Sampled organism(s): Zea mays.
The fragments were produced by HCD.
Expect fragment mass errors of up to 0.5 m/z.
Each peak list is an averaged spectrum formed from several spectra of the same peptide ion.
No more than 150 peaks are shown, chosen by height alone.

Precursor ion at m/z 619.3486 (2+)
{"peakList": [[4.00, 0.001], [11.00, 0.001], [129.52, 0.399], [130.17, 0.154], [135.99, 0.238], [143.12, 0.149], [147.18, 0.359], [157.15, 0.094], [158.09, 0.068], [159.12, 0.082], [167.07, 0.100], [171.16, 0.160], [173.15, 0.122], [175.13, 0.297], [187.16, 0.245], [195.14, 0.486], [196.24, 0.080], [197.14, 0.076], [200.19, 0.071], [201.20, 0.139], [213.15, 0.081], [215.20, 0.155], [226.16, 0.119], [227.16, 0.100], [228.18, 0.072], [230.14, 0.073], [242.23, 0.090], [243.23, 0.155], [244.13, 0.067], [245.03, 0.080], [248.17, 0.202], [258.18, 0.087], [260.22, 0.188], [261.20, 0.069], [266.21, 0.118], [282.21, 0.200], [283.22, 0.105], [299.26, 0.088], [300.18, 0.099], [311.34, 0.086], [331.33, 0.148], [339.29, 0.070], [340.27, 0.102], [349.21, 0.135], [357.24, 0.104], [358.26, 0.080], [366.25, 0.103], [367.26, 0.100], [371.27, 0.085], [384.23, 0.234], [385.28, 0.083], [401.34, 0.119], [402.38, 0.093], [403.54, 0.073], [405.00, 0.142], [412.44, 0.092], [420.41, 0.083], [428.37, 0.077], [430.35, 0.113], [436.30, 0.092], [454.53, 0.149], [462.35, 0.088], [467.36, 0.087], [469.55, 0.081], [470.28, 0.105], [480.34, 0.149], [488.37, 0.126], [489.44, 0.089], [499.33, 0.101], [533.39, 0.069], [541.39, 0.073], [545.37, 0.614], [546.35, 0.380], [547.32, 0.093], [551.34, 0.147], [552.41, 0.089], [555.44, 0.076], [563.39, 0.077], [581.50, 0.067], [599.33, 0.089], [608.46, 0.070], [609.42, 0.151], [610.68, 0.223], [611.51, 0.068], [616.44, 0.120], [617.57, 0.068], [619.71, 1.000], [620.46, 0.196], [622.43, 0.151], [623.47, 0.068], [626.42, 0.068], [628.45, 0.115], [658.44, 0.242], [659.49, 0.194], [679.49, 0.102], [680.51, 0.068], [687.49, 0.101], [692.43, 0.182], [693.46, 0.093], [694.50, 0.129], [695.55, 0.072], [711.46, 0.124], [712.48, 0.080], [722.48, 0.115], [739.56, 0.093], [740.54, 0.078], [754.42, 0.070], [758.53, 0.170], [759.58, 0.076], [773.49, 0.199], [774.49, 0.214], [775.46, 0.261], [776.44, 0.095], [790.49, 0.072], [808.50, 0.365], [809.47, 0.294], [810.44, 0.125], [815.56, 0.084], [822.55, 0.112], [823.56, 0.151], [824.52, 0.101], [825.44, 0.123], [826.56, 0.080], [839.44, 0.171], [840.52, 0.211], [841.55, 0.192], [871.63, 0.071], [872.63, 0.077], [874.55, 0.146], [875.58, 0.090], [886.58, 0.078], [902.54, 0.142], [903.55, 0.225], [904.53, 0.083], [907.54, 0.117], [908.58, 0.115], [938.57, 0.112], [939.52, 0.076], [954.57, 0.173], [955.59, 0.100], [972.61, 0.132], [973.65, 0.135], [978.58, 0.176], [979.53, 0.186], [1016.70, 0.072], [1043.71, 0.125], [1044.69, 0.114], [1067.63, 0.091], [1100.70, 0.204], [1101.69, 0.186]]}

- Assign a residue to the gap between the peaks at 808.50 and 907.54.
  Subtraction gives 99.04, which matches the residue mass of valine (V) (99.07).

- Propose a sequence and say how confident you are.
  HGATLAAGEVALK (0.99)

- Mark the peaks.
    147.18 y1+
  167.07 a2+
  195.14 b2+
  242.23 y2-H2O+
  248.17 b3-H2O+
  260.22 y2+
  266.21 b3+
  331.33 y3+
  339.29 a4+
  349.21 b4-H2O+
  430.35 y4+
  462.35 b5-H2O+
  480.34 b5+
  533.39 b6-H2O+
  551.34 b6+
  610.68 parent-H2O++
  616.44 y6+
  622.43 b7+
  623.47 b7+ M+1
  679.49 b8+
  687.49 y7+
  758.53 y8+
  759.58 y8+ M+1
  790.49 b9-H2O+
  808.50 b9+
  871.63 y9+
  907.54 b10+
  972.61 y10+
  978.58 b11+
  1043.71 y11+
  1100.70 y12+

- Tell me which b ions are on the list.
  b2, b3, b5, b6, b7, b8, b9, b10 and b11.

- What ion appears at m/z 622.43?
  For m/z 622.43, the assignment is b7+: the first 7 residues (HGATLAA), charge 1+.